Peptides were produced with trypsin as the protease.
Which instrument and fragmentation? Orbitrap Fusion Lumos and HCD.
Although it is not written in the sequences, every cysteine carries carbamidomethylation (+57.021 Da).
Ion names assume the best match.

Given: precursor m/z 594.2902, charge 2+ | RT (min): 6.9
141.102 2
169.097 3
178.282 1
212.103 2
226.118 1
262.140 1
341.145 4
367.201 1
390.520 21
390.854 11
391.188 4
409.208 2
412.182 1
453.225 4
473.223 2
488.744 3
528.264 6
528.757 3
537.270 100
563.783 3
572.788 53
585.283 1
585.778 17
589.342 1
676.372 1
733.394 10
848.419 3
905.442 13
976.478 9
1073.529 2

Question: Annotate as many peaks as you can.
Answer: y5 (589.342) | y6 (676.372) | y7 (733.394) | y7++ (367.201) | y8 (848.419) | y9 (905.442) | y9++ (453.225) | y10 (976.478) | y10++ (488.744) | y11 (1073.529) | y11++ (537.270) | b2 (212.103) | y11-H2O++ (528.264) | y11-NH3++ (528.757) | precursor-H2O++ (585.283) | precursor-NH3++ (585.778) | int. PA-CO (141.102) | int. PA (169.097) | int. PAG (226.118) | int. PAGD (341.145)

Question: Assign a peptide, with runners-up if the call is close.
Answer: (+43.01)-APAGDGSQTRGK, probable, 85%

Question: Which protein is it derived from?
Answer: HAUS augmin-like complex subunit 8 (HAUS8, Q9BT25, Homo sapiens), residues 50 to 61.

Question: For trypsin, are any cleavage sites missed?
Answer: The enzyme failed to cut after R10, giving a count of 1.

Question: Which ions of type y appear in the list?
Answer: y5, y6, y7, y8, y9, y10 and y11.

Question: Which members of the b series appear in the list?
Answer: b2.